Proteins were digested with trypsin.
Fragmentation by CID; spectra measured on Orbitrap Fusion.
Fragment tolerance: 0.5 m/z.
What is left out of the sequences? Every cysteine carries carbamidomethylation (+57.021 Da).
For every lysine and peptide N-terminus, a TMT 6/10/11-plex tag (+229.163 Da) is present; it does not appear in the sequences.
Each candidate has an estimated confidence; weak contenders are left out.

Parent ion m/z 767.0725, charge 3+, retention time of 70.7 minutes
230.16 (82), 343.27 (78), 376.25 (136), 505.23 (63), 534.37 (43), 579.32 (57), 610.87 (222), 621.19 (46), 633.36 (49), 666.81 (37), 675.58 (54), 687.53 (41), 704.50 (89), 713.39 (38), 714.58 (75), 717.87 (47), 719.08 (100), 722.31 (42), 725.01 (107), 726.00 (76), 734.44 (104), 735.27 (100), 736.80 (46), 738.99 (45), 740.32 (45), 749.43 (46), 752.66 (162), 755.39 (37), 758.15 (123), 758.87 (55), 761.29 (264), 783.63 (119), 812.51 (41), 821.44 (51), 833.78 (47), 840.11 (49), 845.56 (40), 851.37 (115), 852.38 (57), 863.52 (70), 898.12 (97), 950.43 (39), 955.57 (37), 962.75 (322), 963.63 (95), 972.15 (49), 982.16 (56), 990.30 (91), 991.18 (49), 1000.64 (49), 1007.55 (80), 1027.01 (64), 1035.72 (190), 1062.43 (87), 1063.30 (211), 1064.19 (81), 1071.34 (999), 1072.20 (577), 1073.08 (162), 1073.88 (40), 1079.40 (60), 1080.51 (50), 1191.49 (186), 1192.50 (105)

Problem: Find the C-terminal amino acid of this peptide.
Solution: K, that is, lysine.

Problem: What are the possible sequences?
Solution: GSCSTEVEKETQEK
Certainty: confident, 99%

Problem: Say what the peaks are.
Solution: 962.75 is b(13)(2+), 761.29 is parent-H2O(3+), 610.87 is y(6)(2+), 376.25 is y(1), 783.63 is b(10)(2+), 851.37 is b(6), 725.01 is y(8)(2+), 734.44 is y(4), 719.08 is b(9)(2+), 898.12 is b(12)(2+), 863.52 is y(5), 505.23 is y(2), 1079.40 is b(8), 852.38 is b(6) isotope, 675.58 is y(7)(2+), 1080.51 is b(8) isotope, 633.36 is y(3), 840.11 is y(10)(2+), 621.19 is b(4), 534.37 is b(3), 722.31 is b(5), 950.43 is b(7)

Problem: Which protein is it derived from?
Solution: V-type proton ATPase subunit G 1 (ATP6V1G1, O75348), residues 67 to 80.